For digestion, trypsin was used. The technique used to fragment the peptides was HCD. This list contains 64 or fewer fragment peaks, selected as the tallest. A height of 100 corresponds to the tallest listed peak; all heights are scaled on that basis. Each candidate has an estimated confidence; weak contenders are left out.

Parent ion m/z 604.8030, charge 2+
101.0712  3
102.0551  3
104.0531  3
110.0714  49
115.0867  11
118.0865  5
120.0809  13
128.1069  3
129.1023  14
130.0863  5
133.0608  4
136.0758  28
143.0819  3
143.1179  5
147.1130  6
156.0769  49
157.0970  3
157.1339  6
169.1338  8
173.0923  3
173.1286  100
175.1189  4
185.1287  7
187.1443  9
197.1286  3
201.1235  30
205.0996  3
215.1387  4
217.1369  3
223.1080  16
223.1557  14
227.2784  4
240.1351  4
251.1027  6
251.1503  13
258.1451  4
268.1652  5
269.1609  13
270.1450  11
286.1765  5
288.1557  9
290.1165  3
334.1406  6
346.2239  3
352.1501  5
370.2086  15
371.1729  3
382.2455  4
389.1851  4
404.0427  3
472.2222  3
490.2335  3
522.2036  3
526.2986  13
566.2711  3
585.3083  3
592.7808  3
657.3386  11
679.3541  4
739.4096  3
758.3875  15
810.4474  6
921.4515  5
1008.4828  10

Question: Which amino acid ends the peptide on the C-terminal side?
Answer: Histidine [H].

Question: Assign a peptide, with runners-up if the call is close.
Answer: SLSYTMGVTLH
Estimated confidence: 0.99

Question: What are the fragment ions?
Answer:
156.08 y(1)
269.16 y(2)
370.21 y(3)
526.30 y(5)
657.34 y(6)
758.39 y(7)
921.45 y(8)
1008.48 y(9)
201.12 b(2)
288.16 b(3)
251.15 y(2)-H2O
270.15 b(3)-H2O
173.13 a(2)
129.10 int. GV-CO
157.10 int. GV
187.14 int. TL-CO
197.13 int. TL-H2O
215.14 int. TL
223.11 int. SY-CO
240.14 int. GVT-H2O
251.10 int. SY
258.15 int. GVT
290.12 int. TMG
334.14 int. SYT-H2O
352.15 int. SYT
389.19 int. TMGV
104.05 imm M
110.07 imm H
136.08 imm Y